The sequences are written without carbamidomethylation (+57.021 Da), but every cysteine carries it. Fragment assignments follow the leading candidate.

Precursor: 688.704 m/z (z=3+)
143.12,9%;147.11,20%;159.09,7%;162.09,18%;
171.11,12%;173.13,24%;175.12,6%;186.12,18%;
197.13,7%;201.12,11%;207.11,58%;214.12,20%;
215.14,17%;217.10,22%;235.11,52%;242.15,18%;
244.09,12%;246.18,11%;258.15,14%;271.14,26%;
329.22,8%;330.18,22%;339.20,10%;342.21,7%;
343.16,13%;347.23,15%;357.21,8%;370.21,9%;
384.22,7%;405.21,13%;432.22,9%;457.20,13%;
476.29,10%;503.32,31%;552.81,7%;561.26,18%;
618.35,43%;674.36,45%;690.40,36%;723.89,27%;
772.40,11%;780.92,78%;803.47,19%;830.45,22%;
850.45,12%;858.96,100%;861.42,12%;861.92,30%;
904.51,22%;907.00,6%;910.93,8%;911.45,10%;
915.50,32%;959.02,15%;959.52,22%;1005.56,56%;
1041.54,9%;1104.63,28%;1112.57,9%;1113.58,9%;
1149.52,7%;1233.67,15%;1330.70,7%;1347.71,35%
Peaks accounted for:
ion	m/z
y1	147.11
y2	246.18
y3	347.23
y5	503.32
y6	618.35
y8	803.47
y9	904.51
y10	1005.56
y11	1104.63
y11++	552.81
y12	1233.67
y13	1347.71
y13++	674.36
y15++	780.92
y16++	830.45
y17++	858.96
y18++	915.50
y19++	959.02
b2	235.11
b4	405.21
y3-H2O	329.22
y4-NH3++	215.14
y13-NH3	1330.70
y18-NH3++	907.00
b2-H2O	217.10
b3-H2O	330.18
b10-H2O	1041.54
a2	207.11
int. LG-CO	143.12
int. LG	171.11
int. SL-CO	173.13
int. GK	186.12
int. SL	201.12
int. VN	214.12
int. NE	244.09
int. SLG	258.15
int. GVN	271.14
int. VNE	343.16
int. SLGV	357.21
int. GVNV	370.21
int. LGVN	384.22
int. NVNE	457.20
y19++ 13C	959.52
Plausible peptides:
  FSLGVNVNEVTTGKN(deam)GVTVK, probability 99%
Modified residues: deamidation on N15; Calculated monoisotopic mass: 2063.0899 Da; Intensity explained: 78%; Cleavages seen: 16 of 19; Source protein: Dihydrolipoyl dehydrogenase (odhL, P52992); Protein positions: 240-259

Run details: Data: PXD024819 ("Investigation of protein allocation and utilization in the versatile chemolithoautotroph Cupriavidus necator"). This sample is of Cupriavidus necator H16 origin. Recorded for this sample: strain: H16 (DSM 428); genome: GCA_000009285.2; material: whole cells; setting: chemostat steady state; medium: minimal medium, ammonium limitation (fructose carbon source); dilution rate: 0.20 per hour. Digestion protease: trypsin. Fragmentation: HCD; instrument: Q Exactive HF.